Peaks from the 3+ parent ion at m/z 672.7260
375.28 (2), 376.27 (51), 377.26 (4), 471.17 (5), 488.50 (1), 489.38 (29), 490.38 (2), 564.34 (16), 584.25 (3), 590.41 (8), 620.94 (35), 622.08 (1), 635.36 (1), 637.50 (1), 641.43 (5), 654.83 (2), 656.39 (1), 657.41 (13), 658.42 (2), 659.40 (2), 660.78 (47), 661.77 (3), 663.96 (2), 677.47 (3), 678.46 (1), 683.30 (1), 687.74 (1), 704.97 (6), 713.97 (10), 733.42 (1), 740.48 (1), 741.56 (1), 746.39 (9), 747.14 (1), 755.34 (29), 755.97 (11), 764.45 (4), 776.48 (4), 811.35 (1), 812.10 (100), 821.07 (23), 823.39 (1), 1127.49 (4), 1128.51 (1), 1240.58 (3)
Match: [+229.1629]-SLQVPEDELVSTLK[+229.1629]
Estimated confidence: 99%
Also possible: none in contention
Mods: a TMT 6/10/11-plex tag on the N-terminus and a TMT 6/10/11-plex tag on K14; Monoisotopic mass: 2015.1556 Da; Share of listed intensity explained: 77%; Protein: Ubiquitin-like protein 4A (UBL4A, P11441); Peptide ends: one end was not made by the enzyme; Order not fixed by the main ion series: S1-V4, P5-E8
Assignments:
375.28 (2) (?), 376.27 (51) (y1), 377.26 (4) (y1 isotope), 471.17 (5) (?), 488.50 (1) (?), 489.38 (29) (y2), 490.38 (2) (y2 isotope), 564.34 (16) (b8++), 584.25 (3) (?), 590.41 (8) (y3), 620.94 (35) (b9++), 622.08 (1) (?), 635.36 (1) (?), 637.50 (1) (?), 641.43 (5) (?), 654.83 (2) (?), 656.39 (1) (?), 657.41 (13) (b4), 658.42 (2) (b4 isotope), 659.40 (2) (?), 660.78 (47) (?), 661.77 (3) (?), 663.96 (2) (?), 677.47 (3) (y4), 678.46 (1) (y4 isotope), 683.30 (1) (?), 687.74 (1) (?), 704.97 (6) (b11-H2O++), 713.97 (10) (b11++), 733.42 (1) (?), 740.48 (1) (?), 741.56 (1) (?), 746.39 (9) (?), 747.14 (1) (?), 755.34 (29) (b12-H2O++), 755.97 (11) (?), 764.45 (4) (b12++), 776.48 (4) (y5), 811.35 (1) (?), 812.10 (100) (b13-H2O++), 821.07 (23) (b13++), 823.39 (1) (?), 1127.49 (4) (b8), 1128.51 (1) (b8 isotope), 1240.58 (3) (b9)

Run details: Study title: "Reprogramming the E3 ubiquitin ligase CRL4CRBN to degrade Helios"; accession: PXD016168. The sample was sourced from Homo sapiens. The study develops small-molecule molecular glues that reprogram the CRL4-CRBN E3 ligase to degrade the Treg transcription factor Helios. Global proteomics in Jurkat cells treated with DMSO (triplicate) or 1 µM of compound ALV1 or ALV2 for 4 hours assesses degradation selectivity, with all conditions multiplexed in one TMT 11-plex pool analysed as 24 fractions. Recorded for this sample: run type: fraction series; strain: Jurkat; material: cells; health: T-cell acute lymphoblastic leukemia cell line; time: 4 hours; tmt channels: vehicle (DMSO) x3, ALV1 1 µM, ALV2 1 µM; fraction: 6. The proteins had been digested by trypsin. Data were collected with CID fragmentation on Orbitrap Fusion Lumos. Fragment masses are of low resolution, good to about 0.5 m/z.